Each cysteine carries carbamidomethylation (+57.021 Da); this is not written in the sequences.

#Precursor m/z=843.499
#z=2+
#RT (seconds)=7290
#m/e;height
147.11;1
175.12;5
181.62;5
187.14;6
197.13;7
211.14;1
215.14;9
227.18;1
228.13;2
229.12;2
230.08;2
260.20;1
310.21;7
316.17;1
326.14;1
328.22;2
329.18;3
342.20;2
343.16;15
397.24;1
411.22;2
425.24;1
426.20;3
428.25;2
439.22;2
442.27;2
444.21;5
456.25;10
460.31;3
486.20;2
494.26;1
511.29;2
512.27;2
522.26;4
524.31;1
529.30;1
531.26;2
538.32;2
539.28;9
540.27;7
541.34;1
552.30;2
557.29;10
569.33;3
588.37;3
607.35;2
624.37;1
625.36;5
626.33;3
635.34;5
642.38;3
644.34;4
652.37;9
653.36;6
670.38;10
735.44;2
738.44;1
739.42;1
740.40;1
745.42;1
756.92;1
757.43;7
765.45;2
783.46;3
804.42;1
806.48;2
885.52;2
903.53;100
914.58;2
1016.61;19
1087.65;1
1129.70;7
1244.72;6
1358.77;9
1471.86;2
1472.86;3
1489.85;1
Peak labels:
y(1)+	147.11
a(2)+	187.14
b(2)-H2O+	197.13
int(IP)	211.14
b(2)+	215.14
int(LI)	227.18
int(LN)	228.13
int(DL)	229.12
int(ND)	230.08
y(2)+	260.20
b(3)-H2O+	310.21
int(PAF)	316.17
b(3)+	328.22
int(TLN)	329.18
int(DLI)	342.20
int(LND)	343.16
b(4)-NH3+	425.24
b(4)+	442.27
int(TLND)	444.21
int(LNDL)	456.25
y(4)+	460.31
a(5)+	529.30
int(PAFQS)	531.26
b(5)-H2O+	539.28
b(5)-NH3+	540.27
b(5)+	557.29
y(5)+	588.37
a(6)+	642.38
int(PAFQSL)	644.34
b(6)-H2O+	652.37
b(6)+	670.38
y(6)+	735.44
b(7)-H2O+	765.45
b(7)+	783.46
y(7)+	806.48
y(8)-H2O+	885.52
y(8)+	903.53
y(9)+	1016.61
y(10)+	1129.70
y(11)+	1244.72
y(12)+	1358.77
y(13)+	1471.86
y(13)+ 13C	1472.86
Leading candidate: ITLNDLIPAFQSLLK - 99%
Calculated mass: 1684.9764 Da
Bonds covered: 12 of 14
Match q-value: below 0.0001
Protein match: Serine/threonine-protein phosphatase 2A 65 kDa regulatory subunit A beta isoform isoform X3 (Ppp2r1b, A0A9J7FV46)
Organism: Cricetulus griseus
Order taken from the database: I1-T2, S12-L13

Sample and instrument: Sample species: Cricetulus griseus. Sample conditions: strain: CHO-K1GS (non-antibody producing); material: cell pellet; medium: CD FortiCHO with 4 mM L-glutamine; treatment: cycloheximide before harvest; dose: 100 µg/ml for 5 min; time: 96 h (exponential phase). Digestion: trypsin. Spectra were acquired by HCD fragmentation; the instrument was Orbitrap Eclipse.